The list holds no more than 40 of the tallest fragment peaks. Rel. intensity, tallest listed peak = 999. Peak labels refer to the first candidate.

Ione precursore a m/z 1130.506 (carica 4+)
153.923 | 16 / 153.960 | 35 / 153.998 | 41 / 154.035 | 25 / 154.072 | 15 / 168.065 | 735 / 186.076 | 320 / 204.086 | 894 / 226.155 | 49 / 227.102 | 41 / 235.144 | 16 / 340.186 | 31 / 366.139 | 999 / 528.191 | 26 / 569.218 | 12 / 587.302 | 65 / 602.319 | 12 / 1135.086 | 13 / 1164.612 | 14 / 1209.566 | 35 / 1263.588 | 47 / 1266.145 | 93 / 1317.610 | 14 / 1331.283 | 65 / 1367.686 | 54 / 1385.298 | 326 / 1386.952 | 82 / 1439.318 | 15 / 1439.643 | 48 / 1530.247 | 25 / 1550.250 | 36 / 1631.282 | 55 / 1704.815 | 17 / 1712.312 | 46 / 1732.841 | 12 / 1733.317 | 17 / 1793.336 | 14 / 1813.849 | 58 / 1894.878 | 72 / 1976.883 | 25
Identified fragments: -
Proposed sequence: no peptide assigned

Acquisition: The protease here was trypsin. Ions fragmented via HCD.